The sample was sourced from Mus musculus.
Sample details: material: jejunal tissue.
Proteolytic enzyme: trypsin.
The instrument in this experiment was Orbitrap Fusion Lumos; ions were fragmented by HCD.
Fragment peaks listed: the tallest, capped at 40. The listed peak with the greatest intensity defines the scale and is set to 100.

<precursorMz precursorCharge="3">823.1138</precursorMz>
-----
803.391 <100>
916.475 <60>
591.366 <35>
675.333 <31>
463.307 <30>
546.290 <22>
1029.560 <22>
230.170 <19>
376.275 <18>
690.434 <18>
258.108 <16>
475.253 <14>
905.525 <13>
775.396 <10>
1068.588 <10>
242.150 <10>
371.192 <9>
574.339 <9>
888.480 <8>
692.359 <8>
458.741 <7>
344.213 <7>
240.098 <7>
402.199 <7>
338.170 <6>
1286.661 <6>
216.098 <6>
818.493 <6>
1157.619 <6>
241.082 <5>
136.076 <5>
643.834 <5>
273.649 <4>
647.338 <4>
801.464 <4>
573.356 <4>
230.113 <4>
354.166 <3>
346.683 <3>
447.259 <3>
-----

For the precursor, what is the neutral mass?
(m/z − 1.00728) × 3 = 2466.320 Da.

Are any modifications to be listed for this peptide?
Yes, record a TMT 6/10/11-plex tag on the N-terminus and a TMT 6/10/11-plex tag on K17.

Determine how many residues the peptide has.
17 residues.

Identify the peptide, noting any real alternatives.
(tmt)-NMAEQIIQEIYSQVQSK(tmt) [confident]

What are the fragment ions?
803.391 b5, 916.475 b6, 591.366 y3, 675.333 b4, 463.307 y2, 546.290 b3, 1029.560 b7, 230.170 intact tag, 376.275 y1, 690.434 y4, 258.108 int(EQ), 475.253 b2, 905.525 y6, 775.396 a5, 1068.588 y7, 242.150 int(QI), 371.192 int(EQI), 574.339 y3-NH3, 888.480 a6, 344.213 b1, 240.098 int(EQ-H2O), 1286.661 b9, 216.098 int(SQ), 818.493 y5, 1157.619 b8, 136.076 imm. Y, 647.338 a4, 801.464 y5-NH3, 573.356 y3-H2O, 230.113 int(EQ-CO), 447.259 a2